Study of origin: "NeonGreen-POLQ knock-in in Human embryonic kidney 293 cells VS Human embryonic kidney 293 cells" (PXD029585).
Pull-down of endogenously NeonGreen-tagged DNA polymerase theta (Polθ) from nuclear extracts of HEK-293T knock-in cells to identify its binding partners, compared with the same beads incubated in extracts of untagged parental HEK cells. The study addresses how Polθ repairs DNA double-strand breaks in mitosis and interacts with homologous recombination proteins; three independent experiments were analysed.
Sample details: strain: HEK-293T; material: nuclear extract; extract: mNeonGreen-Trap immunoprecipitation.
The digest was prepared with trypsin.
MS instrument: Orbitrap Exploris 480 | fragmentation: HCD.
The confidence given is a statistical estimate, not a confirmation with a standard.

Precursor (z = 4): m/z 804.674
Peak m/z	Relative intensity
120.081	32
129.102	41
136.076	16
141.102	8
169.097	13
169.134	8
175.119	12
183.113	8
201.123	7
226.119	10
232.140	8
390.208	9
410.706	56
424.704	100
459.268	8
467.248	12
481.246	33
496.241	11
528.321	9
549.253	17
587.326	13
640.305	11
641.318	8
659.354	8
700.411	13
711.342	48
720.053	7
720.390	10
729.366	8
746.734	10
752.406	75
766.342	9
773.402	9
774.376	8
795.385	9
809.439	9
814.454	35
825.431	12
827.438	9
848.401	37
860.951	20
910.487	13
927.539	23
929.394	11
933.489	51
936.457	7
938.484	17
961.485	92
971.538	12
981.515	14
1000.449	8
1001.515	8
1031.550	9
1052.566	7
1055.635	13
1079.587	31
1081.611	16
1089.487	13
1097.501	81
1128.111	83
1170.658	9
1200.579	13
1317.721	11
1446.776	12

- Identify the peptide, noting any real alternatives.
  APRGEEAHLPPVSDLTVEFDKLNLQNIGR [0.99]

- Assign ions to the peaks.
  120.081 Imm-F
141.102 a2
169.097 b2
175.119 y1
183.113 internal-TV-18
201.123 internal-TV
232.140 y2
424.704 b8^2+
459.268 y4
481.246 b9^2+
496.241 internal-PPVSD
528.321 y9^2+
587.326 y5
640.305 b6
700.411 y6
711.342 b7
720.053 y19^3+
720.390 y19^3+ isotope
752.406 y20^3+
814.454 y7
848.401 b8
927.539 y8
933.489 a9
961.485 b9
981.515 y17^2+
1055.635 y9
1079.587 y19^2+
1128.111 y20^2+
1170.658 y10
1317.721 y11
1446.776 y12

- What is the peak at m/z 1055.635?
  That's y9 at m/z 1055.635, in other words the last 9 residues (KLNLQNIGR), charge 1+.

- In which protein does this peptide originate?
  Ankyrin repeat and LEM domain-containing protein 2 (ANKLE2, Q86XL3), residues 718 to 746.